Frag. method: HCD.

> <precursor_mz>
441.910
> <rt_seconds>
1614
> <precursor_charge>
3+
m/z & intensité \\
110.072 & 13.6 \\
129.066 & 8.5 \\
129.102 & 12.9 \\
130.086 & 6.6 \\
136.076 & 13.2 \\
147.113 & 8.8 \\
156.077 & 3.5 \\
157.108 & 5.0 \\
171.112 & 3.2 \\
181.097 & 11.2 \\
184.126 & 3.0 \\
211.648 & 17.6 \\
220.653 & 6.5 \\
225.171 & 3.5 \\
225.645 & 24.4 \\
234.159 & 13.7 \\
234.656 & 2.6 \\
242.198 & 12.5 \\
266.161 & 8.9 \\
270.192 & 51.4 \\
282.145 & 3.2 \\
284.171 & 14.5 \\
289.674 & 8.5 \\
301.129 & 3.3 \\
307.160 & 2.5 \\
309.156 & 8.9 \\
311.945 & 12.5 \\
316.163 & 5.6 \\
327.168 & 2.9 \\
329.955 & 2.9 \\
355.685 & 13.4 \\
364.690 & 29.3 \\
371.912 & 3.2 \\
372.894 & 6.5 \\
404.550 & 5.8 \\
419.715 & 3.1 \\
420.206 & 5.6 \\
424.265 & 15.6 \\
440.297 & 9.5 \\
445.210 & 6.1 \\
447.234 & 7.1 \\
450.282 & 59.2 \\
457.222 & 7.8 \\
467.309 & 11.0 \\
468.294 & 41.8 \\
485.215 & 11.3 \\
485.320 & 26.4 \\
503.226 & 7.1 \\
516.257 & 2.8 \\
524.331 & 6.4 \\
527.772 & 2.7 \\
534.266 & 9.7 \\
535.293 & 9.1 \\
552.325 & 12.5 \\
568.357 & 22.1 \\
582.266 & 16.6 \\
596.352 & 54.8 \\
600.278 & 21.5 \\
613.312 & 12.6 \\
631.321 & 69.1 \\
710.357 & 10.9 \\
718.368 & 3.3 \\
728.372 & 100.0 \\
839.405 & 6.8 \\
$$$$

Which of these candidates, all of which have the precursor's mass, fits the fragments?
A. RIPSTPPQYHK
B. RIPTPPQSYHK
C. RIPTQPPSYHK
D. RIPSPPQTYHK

C = RIPTQPPSYHK. Matched b and y fragment ions: 6 for A, 8 for B, 13 for C and 6 for D.

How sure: near certain
Assignments: 147.113 [y(1) +K], 284.171 [y(2) +H], 447.234 [y(3) +Y], 534.266 [y(4) +S], 631.321 [y(5) +P], 316.163 [y(5)(2+)], 728.372 [y(6) +P], 364.690 [y(6)(2+)], 527.772 [y(9)(2+) +PTQ], 270.192 [b(2) +RI], 184.126 [b(3)(2+) +P], 468.294 [b(4) +T], 596.352 [b(5) +Q], 129.102 [y(1)-18], 130.086 [y(1)-17], 266.161 [y(2)-18], 516.257 [y(4)-18], 613.312 [y(5)-18], 307.160 [y(5)-18(2+)], 710.357 [y(6)-18], 355.685 [y(6)-18(2+)], 839.405 [y(7)-17], 419.715 [y(7)-18(2+)], 420.206 [y(7)-17(2+)], 450.282 [b(4)-18], 225.645 [b(4)-18(2+)], 289.674 [b(5)-18(2+)], 242.198 [a(2)], 440.297 [a(4)], 568.357 [a(5)], 282.145 [PPS internal], 301.129 [YH internal], 309.156 [PTQ-18 internal], 327.168 [PTQ internal], 445.210 [PPSY internal], 485.215 [PSYH internal], 582.266 [PPSYH internal], 110.072 [immonium H], 136.076 [immonium Y]